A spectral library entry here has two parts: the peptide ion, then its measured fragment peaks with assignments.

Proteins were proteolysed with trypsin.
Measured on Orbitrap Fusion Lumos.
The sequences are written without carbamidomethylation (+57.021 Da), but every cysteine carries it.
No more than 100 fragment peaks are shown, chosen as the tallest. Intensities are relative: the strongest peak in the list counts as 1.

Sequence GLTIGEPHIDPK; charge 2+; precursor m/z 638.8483
120.081 [0.028]
129.102 [0.177] <y1-H2O>
130.086 [0.041] <y1-NH3>
136.076 [0.034]
143.118 [0.275] <a2>
147.113 [0.150] <y1>
166.061 [0.030]
169.134 [0.037]
171.113 [0.260] <b2>
175.119 [0.118]
187.144 [0.246]
197.129 [0.048]
207.124 [0.038]
215.140 [0.173]
216.098 [0.036]
226.156 [0.172] <y2-H2O>
227.139 [0.083] <y2-NH3>
235.120 [0.245]
243.135 [0.062]
244.166 [0.934] <y2>
254.151 [0.308] <b3-H2O>
257.140 [0.062]
269.108 [0.048]
272.161 [0.368] <b3>
285.135 [0.052]
311.172 [0.031]
329.183 [0.027]
339.240 [0.094]
348.204 [0.057] <internal PHI>
359.194 [0.056] <y3>
366.178 [0.107] <internal HID>
367.236 [0.045] <b4-H2O>
368.157 [0.038]
391.195 [0.032]
393.190 [0.031]
394.175 [0.072]
419.226 [0.054]
421.185 [0.105] <internal GEPH>
451.210 [0.043]
451.231 [0.033]
451.715 [0.056]
463.232 [1.000] <internal PHID>
465.227 [0.060]
472.279 [0.056] <y4>
482.287 [0.029]
493.227 [0.039]
506.273 [0.100]
532.311 [0.035]
534.270 [0.189]
553.299 [0.045] <b6-H2O>
574.266 [0.099]
592.275 [0.031]
600.264 [0.039]
609.338 [0.057] <y5>
612.293 [0.035]
617.292 [0.389]
621.362 [0.069]
630.298 [0.039]
635.313 [0.030]
647.351 [0.058]
649.296 [0.473]
687.295 [0.059]
688.380 [0.040] <y6-H2O>
706.391 [0.628] <y6>
709.349 [0.040]
746.354 [0.026]
748.345 [0.052]
757.391 [0.026]
762.381 [0.268]
764.362 [0.160]
765.363 [0.281]
805.420 [0.048] <b8>
815.357 [0.086]
815.380 [0.059]
820.372 [0.056]
833.378 [0.112]
835.434 [0.056] <y7>
845.419 [0.032]
848.366 [0.050]
863.428 [0.252]
872.523 [0.030]
874.451 [0.052] <y8-H2O>
878.368 [0.038]
892.459 [0.765] <y8>
901.418 [0.056]
902.423 [0.126]
903.438 [0.075]
917.380 [0.113]
935.401 [0.184]
952.425 [0.065]
1000.509 [0.029]
1005.539 [0.263] <y9>
1015.519 [0.052] <b10-H2O>
1016.509 [0.030]
1033.526 [0.364] <b10>
1045.447 [0.146]
1063.465 [0.093]
1064.485 [0.061]
1106.577 [0.139] <y10>
1257.590 [0.064]
P(correct): 99%

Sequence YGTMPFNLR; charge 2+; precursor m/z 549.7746
171.113 [0.068]
175.119 [0.064] <y1>
178.247 [0.049]
183.149 [0.052]
197.128 [0.034]
199.180 [0.036]
201.123 [0.043]
205.100 [0.032]
211.144 [0.028]
215.140 [0.029]
221.092 [0.054] <b2>
247.109 [0.056]
258.145 [0.069]
265.118 [0.038]
271.060 [0.067]
300.156 [0.035]
304.129 [0.074] <b3-H2O>
322.140 [0.170] <b3>
359.170 [0.104] <internal PFN>
375.227 [0.052]
377.182 [0.028]
433.112 [0.089]
503.207 [0.027]
508.286 [0.064]
522.302 [0.090]
525.314 [0.085]
540.753 [0.065]
541.265 [0.086] <p-NH3^2>
559.343 [0.045]
562.316 [0.051]
563.308 [0.028]
565.279 [0.031]
587.798 [0.030]
600.311 [0.097]
604.331 [0.025]
621.367 [0.027]
629.337 [0.031] <y5-NH3>
637.329 [0.082]
646.365 [1.000] <y5>
648.361 [0.043]
662.995 [0.033]
670.376 [0.037]
671.333 [0.120]
674.326 [0.028]
687.393 [0.055]
697.365 [0.053]
700.405 [0.045]
704.367 [0.031]
719.369 [0.028]
720.385 [0.029]
726.376 [0.029]
730.390 [0.031]
736.390 [0.068]
739.396 [0.030]
743.362 [0.058]
747.376 [0.043]
748.364 [0.076]
756.410 [0.081]
765.387 [0.218]
769.398 [0.061]
774.899 [0.039]
777.403 [0.177] <y6>
784.413 [0.212]
789.401 [0.041]
790.420 [0.092]
800.483 [0.081]
807.418 [0.077]
808.399 [0.031]
813.493 [0.070]
818.400 [0.086]
826.394 [0.034]
828.433 [0.037]
836.386 [0.025]
854.395 [0.056]
855.485 [0.026]
861.453 [0.028]
873.439 [0.054]
878.450 [0.134] <y7>
883.476 [0.054]
885.437 [0.043]
912.410 [0.054]
929.525 [0.174]
931.476 [0.075]
935.471 [0.238] <y8>
952.455 [0.033]
969.455 [0.069]
970.443 [0.092]
985.422 [0.088]
986.473 [0.045]
987.476 [0.045]
1000.564 [0.093]
1001.523 [0.056]
1002.504 [0.027]
1028.542 [0.096]
1063.470 [0.048]
1076.519 [0.034]
1077.536 [0.071]
1156.580 [0.063]
1475.756 [0.123]
1546.807 [0.066]
P(correct): 99%

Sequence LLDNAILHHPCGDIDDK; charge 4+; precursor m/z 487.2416
159.092 [0.043]
173.129 [0.047]
175.119 [0.100]
177.102 [0.045]
183.113 [0.075]
185.056 [0.041]
185.164 [0.097]
197.128 [0.050]
199.180 [0.278] <a2>
200.139 [0.046]
201.124 [0.138]
215.139 [0.161]
227.175 [0.069] <b2>
229.118 [0.116]
230.077 [0.169]
243.134 [0.142]
244.132 [0.047] <y2-H2O>
244.165 [0.086]
247.130 [0.040]
251.150 [0.112]
258.096 [0.084]
258.146 [0.037]
262.140 [0.352] <y2>
275.125 [0.100]
276.157 [0.041]
288.203 [0.050]
299.173 [0.042] <internal NAI>
301.115 [0.189] <internal DNA>
307.142 [0.044]
315.177 [0.047]
333.087 [0.033] <internal CGD>
343.161 [0.063] <internal LDN>
362.680 [0.037]
364.235 [0.055] <internal ILH>
369.177 [0.088]
370.193 [0.078]
377.166 [0.061] <y3>
386.205 [0.045]
388.209 [0.147] <internal LHH>
397.171 [0.031]
414.199 [0.171] <internal LDNA>
430.139 [0.094] <internal PCGD>
433.204 [0.031]
451.229 [0.061]
459.186 [0.032]
461.254 [0.036]
470.236 [0.084]
482.260 [0.053]
490.253 [0.113] <y4>
501.297 [0.038] <internal ILHH>
504.255 [0.081]
505.247 [0.090]
510.256 [0.046] <b5-NH3>
511.237 [0.034]
527.282 [0.082] <b5>
531.293 [0.052]
544.340 [0.040]
573.347 [0.035]
589.314 [0.031]
603.348 [0.033]
617.327 [0.070]
618.325 [0.238]
629.305 [0.040]
633.312 [0.033]
645.374 [0.064]
658.260 [0.171]
662.298 [0.133] <y6>
664.335 [0.050]
690.331 [0.047]
708.357 [0.034]
716.424 [0.048]
730.401 [0.182]
732.396 [0.153]
745.858 [0.042] <y13^2>
746.374 [0.134]
758.435 [0.032]
759.428 [0.094]
760.427 [0.249]
762.411 [0.032]
763.399 [0.047]
773.318 [0.132]
801.400 [0.052]
817.335 [0.063]
822.331 [0.147] <y7>
860.407 [0.092]
874.380 [0.112]
877.449 [0.096]
901.377 [0.055] <y8-H2O>
919.381 [1.000] <y8>
932.373 [0.031]
956.479 [0.058]
959.480 [0.071]
974.484 [0.352]
1038.443 [0.057]
1045.449 [0.056]
1056.442 [0.393] <y9>
1193.506 [0.180] <y10>
1306.587 [0.169] <y11>
1419.664 [0.177] <y12>
1459.631 [0.030]
P(correct): 99%

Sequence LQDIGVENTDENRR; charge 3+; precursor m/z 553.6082
147.113 [0.012]
157.097 [0.014] <internal GV>
173.129 [0.028]
175.119 [0.066] <y1>
183.113 [0.014]
197.128 [0.011]
200.103 [0.016]
200.139 [0.012]
201.124 [0.063] <internal DI-CO>
202.083 [0.015]
208.097 [0.028]
225.124 [0.049] <b2-NH3>
226.083 [0.014]
227.067 [0.010]
229.119 [0.020] <internal DI>
242.150 [0.065] <b2>
244.093 [0.034] <internal QD>
249.091 [0.013]
286.141 [0.043] <internal DIG>
340.152 [0.021] <b3-NH3>
357.178 [0.063] <b3>
397.173 [0.023]
428.239 [0.011] <y3-NH3>
445.264 [0.017] <y3>
487.300 [0.011]
495.723 [0.015]
496.238 [0.018]
504.239 [0.029]
557.282 [0.025] <y4-NH3>
563.262 [0.011]
574.306 [0.103] <y4>
578.260 [0.013]
591.308 [0.010]
614.285 [0.014]
616.344 [0.017]
631.317 [0.101]
672.308 [0.029] <y5-NH3>
678.291 [0.024]
679.309 [0.012]
703.397 [0.010]
704.398 [0.023]
741.366 [0.012]
742.351 [0.050]
745.386 [0.028]
759.375 [0.158]
764.364 [0.026] <y13-H2O^2>
775.433 [0.012]
777.359 [0.017]
790.378 [0.023] <y6>
807.372 [0.055]
842.410 [0.082]
843.403 [0.012]
844.382 [0.014]
863.377 [0.013]
870.372 [0.017]
871.377 [0.033]
877.380 [0.011]
878.403 [0.054]
887.399 [0.079] <y7-NH3>
889.393 [0.029]
904.426 [0.122] <y7>
904.461 [0.015]
906.411 [0.100]
908.447 [0.090]
925.438 [0.030]
943.456 [0.047]
973.428 [0.018]
989.441 [0.012]
998.431 [0.013]
999.407 [0.023]
1007.455 [0.020]
1015.451 [0.038] <y8-H2O>
1016.441 [0.089] <y8-NH3>
1019.473 [0.011]
1033.460 [0.023] <y8>
1033.486 [0.087]
1087.518 [0.034]
1129.525 [0.011]
1132.538 [0.074] <y9>
1172.534 [0.091] <y10-NH3>
1189.535 [0.011]
1189.556 [0.584] <y10>
1258.620 [0.017]
1261.569 [0.022]
1284.620 [0.029] <y11-H2O>
1302.644 [0.700] <y11>
1312.627 [0.014]
1382.638 [0.013]
1399.643 [0.071]
1417.666 [1.000] <y12>
1510.695 [0.044]
1527.717 [0.122] <y13-H2O>
1528.703 [0.404] <y13-NH3>
1545.721 [0.244] <y13>
P(correct): 99%